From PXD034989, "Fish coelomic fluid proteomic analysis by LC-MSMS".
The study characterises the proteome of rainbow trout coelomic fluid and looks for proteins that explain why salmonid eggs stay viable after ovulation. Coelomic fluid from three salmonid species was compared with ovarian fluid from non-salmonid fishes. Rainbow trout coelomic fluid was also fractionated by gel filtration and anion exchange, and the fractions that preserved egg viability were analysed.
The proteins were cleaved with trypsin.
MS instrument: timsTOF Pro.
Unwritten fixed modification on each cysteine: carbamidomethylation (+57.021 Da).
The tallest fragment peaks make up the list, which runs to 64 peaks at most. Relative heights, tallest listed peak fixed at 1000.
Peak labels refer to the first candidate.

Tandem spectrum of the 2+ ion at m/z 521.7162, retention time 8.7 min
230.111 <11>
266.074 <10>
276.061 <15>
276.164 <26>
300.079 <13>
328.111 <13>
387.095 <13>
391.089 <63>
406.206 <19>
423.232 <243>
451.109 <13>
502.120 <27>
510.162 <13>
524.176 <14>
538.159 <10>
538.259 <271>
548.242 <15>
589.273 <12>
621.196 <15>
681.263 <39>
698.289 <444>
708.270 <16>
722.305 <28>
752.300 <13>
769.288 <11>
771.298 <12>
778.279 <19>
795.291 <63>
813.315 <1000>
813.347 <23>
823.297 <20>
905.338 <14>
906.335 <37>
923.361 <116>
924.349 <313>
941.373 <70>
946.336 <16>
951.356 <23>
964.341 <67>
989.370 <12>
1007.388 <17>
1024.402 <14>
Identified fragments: 276.16 = y2 +TR, 423.23 = y3 +F, 538.26 = y4 +D, 698.29 = y5 +C, 813.32 = y6 +D, 941.37 = y7 +Q, 230.11 = b2 +TQ, 406.21 = y3-NH3, 681.26 = y5-NH3, 923.36 = y7-H2O, 924.35 = y7-NH3, 328.11 = b3-NH3, 276.06 = int DC, 391.09 = int DCD, 524.18 = int CDFT, 538.16 = int DCDF
Peptide call: TQDCDFTR
ID confidence: firm
Modified residues: only the fixed ones
Molecular formula: C41H63N13O17S
Calculated mass: 1041.4186 Da
Precursor error: -0.7 ppm
Backbone bonds with an ion: 6 of 7
Observed mass: 1041.418 Da
Residues the ladder does not order: T7-R8